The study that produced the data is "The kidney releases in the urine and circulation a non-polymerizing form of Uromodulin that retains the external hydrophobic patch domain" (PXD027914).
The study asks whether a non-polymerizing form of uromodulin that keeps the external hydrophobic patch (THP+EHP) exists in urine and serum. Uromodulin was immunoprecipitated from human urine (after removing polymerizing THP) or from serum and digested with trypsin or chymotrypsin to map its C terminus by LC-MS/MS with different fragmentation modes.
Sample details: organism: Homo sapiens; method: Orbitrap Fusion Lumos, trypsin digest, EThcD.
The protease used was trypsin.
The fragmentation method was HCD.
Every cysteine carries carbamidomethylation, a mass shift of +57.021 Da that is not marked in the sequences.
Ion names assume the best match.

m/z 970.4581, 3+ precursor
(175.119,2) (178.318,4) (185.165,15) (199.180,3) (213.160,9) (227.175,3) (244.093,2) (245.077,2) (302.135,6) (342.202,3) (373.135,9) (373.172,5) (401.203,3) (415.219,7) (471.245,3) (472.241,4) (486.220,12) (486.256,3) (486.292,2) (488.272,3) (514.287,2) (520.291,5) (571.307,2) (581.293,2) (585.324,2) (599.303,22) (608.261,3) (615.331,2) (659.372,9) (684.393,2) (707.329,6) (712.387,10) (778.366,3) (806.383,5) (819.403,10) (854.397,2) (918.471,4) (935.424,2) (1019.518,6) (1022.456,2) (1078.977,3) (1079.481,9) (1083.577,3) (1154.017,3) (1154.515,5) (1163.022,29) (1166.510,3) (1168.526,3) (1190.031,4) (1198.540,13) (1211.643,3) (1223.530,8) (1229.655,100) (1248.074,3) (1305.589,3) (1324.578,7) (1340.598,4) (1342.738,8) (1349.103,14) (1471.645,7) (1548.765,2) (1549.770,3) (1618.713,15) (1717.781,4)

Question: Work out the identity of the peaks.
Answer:
- 175.119: y1+
- 185.165: a2+
- 213.160: b2+
- 302.135: int. SDV
- 373.172: int. SDVA
- 415.219: b4+
- 486.292: a5+
- 514.287: b5+
- 520.291: y4+
- 585.324: b6+
- 608.261: int. PAGMNH
- 806.383: y7+
- 935.424: y8+
- 1022.456: y9+
- 1078.977: y20++
- 1079.481: y10+
- 1154.017: y22-H2O++
- 1154.515: y22-NH3++
- 1163.022: y22++
- 1166.510: y11+
- 1190.031: y23-NH3++
- 1198.540: y23++
- 1223.530: y12+
- 1248.074: y24++
- 1305.589: y25++
- 1324.578: y13+
- 1340.598: y26-NH3++
- 1349.103: y26++
- 1471.645: y14+
- 1618.713: y15+
- 1717.781: y16+

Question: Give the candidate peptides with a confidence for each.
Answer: VISDVAPAGMNHVFFTGSGSEGNDTMLR
P(correct): 0.99
Probably mixed in: IIDEQIPLTVCPLSNTK/2 at m/z 971.02, with b2+ 227.175, b3+ 342.202, b4+ 471.245, b5+ 599.303, y6+ 659.372, b6+ 712.387, y7+ 819.403, y8+ 918.471, y9+ 1019.518, y11+ 1229.655, y12+ 1342.738